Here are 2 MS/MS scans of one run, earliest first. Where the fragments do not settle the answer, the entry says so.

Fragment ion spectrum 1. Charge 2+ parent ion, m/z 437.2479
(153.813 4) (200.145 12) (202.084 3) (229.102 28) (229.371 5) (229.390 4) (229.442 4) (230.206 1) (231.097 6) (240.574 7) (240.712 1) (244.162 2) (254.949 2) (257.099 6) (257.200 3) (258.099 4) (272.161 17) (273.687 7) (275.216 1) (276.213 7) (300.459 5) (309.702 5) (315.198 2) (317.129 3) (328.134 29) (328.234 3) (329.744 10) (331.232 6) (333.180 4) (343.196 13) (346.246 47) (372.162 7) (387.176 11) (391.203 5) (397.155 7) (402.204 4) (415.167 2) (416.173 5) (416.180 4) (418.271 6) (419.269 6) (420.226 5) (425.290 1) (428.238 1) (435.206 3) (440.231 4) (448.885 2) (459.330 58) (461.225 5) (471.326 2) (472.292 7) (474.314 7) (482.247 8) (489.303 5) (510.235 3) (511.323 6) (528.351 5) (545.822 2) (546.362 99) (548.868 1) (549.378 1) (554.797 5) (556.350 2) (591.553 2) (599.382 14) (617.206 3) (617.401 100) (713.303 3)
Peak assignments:
346.25 → y3
459.33 → y4
546.36 → y5
273.69 → y5^2+
617.40 → y6
257.10 → b2
328.13 → b3
415.17 → b4
257.20 → y2-H2O
328.23 → y3-H2O
528.35 → y5-H2O
599.38 → y6-H2O
397.16 → b4-H2O
510.24 → b5-H2O
229.10 → a2
428.24 → precursor-H2O^2+
272.16 → internal LAS
Proposed peptides:
- C[+39.9949]LASIAKK [0.60]

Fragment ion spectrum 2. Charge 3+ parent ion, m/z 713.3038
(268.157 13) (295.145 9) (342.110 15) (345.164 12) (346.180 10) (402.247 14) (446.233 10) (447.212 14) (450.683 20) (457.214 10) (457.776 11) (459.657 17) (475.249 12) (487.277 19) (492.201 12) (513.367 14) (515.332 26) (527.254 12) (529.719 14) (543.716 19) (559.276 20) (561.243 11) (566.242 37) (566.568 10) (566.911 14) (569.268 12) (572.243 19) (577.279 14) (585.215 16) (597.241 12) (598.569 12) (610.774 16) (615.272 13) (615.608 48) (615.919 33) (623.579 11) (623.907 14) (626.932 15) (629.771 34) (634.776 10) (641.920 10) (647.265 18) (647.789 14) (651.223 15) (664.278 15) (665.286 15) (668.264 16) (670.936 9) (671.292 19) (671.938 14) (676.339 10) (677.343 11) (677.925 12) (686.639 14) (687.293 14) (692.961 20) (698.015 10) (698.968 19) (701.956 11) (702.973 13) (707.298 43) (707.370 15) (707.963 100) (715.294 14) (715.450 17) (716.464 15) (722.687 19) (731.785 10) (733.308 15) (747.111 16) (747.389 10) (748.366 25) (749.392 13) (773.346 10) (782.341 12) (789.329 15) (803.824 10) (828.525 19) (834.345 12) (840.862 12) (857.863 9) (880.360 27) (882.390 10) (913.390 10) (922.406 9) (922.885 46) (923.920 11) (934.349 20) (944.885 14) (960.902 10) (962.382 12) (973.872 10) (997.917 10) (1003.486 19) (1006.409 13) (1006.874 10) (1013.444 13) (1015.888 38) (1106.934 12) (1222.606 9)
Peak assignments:
446.23 → y4
577.28 → y5
676.34 → y6
747.39 → y7
450.68 → y8^2+
529.72 → y10^2+
629.77 → y12^2+
687.29 → y13^2+
789.33 → y15^2+
857.86 → y16^2+
572.24 → y16^3+
664.28 → y18^3+
295.15 → b2
561.24 → b4
880.36 → b7
731.79 → b13^2+
913.39 → y17-H2O^2+
610.77 → b11-H2O^2+
707.30 → precursor-H2O^3+
Proposed peptides:
- FFEHFGDLSSADAVMNNAK, carrying a calcium ion in place of two protons (+37.947 Da) at an undetermined site [0.90]

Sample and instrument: Origin (species): Ovis aries. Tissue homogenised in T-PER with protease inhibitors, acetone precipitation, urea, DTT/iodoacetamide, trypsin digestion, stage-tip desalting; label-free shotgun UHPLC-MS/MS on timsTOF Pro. The digesting enzyme was trypsin. MS instrument: timsTOF Pro.